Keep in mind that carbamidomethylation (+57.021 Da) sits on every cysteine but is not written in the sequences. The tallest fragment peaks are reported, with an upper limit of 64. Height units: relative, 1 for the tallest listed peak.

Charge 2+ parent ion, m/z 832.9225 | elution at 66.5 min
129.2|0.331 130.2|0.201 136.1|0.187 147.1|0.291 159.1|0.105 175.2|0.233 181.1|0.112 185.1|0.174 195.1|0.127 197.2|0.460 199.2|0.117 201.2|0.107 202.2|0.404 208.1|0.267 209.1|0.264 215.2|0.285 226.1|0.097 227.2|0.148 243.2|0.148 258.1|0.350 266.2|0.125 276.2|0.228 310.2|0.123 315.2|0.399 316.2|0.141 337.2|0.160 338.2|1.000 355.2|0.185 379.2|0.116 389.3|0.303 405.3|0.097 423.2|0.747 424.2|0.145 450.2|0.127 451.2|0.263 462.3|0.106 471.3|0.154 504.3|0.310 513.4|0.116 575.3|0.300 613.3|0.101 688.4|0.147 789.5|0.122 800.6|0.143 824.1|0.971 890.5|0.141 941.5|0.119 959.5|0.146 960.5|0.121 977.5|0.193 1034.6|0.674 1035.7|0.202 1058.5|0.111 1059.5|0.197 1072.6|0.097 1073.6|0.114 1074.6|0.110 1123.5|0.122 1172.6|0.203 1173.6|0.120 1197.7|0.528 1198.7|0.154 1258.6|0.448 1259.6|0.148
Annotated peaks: 147.1 (y1 +K), 276.2 (y2 +E), 389.3 (y3 +I), 504.3 (y4 +D), 575.3 (y5 +A), 789.5 (y7 +TL), 890.5 (y8 +T), 1034.6 (y10 +GS), 1197.7 (y11 +Y), 226.1 (b2 +QP), 355.2 (b3 +E), 129.2 (y1-H2O), 258.1 (y2-H2O), 208.1 (b2-H2O), 337.2 (b3-H2O), 338.2 (b3-NH3), 450.2 (b4-H2O), 451.2 (b4-NH3), 613.3 (b5-H2O), 1072.6 (b10-H2O), 1073.6 (b10-NH3), 1258.6 (b12-H2O), 688.4 (y6 or b6), 959.5 (b9-H2O or y9-H2O), 977.5 (y9 or b9), 824.1 (prec-H2O^2), 136.1 (Imm-Y), 1035.7 (y10+i), 1198.7 (y11+i)
Possible peptides:
1. QPEIYGSTTLADIEK (99%)
Modifications: none
Calculated mass: 1663.8305 Da
Precursor error: -0.0 ppm
Explained intensity: 56%
Bonds covered: 11 of 14
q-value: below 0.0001
Source protein: 3-dehydroquinate dehydratase (aroQ, A0QTQ0)
Protein positions: 21-35
Taxon: Mycolicibacterium smegmatis
Order not shown by the fragments: Q1-P2, G6-S7, T9-L10

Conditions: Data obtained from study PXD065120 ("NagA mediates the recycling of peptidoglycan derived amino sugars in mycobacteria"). Origin (species): Mycolicibacterium smegmatis. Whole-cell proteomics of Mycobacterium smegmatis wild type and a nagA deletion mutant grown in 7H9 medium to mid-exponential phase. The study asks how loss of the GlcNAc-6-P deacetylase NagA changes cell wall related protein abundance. Sample details: material: whole cells; medium: Middlebrook 7H9; time: mid-exponential phase (OD600 0.8); genotype: nagA deletion mutant. Enzymatic digestion was performed using trypsin. Analysis was carried out on Orbitrap Fusion. Low-resolution MS/MS; allow 0.5 m/z on fragment masses.